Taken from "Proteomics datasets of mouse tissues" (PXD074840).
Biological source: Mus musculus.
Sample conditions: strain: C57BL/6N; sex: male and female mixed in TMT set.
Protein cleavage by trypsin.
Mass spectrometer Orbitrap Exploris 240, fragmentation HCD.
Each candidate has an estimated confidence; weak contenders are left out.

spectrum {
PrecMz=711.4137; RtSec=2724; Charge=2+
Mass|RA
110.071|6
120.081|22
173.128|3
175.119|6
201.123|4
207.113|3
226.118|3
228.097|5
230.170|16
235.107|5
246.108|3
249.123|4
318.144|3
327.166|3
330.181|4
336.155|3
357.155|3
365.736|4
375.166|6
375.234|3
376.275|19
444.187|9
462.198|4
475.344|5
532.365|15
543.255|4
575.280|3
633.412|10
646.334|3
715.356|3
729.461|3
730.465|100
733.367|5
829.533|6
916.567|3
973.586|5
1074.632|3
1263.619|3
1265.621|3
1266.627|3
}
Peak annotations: 120.081 [immonium F], 173.128 [a2], 201.123 [b2], 207.113 [internal-SF-CO], 228.097 [internal-TGS-H2O], 230.170 [intact tag], 235.107 [internal-SF], 246.108 [internal-TGS], 249.123 [internal-FT], 318.144 [internal-SFT-H2O], 330.181 [b3-H2O], 336.155 [internal-SFT], 376.275 [y1], 475.344 [y2], 532.365 [y3], 575.280 [b6-H2O], 633.412 [y4], 730.465 [y5], 829.533 [y6], 916.567 [y7], 973.586 [y8], 1074.632 [y9]
Interpretation: ISFTGSVPTGVK(+229.16) [0.99]
Modified residues: a TMT 6/10/11-plex tag on K12
Formula: C62[13C]4H109N14[15N]O19
Monoisotopic mass: 1420.8129 Da
Precursor error: -0.0 ppm
Matched intensity: 77%
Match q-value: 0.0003
From protein: 4-trimethylaminobutyraldehyde dehydrogenase (Aldh9a1, Q9JLJ2)
Measured neutral mass: 1420.813 Da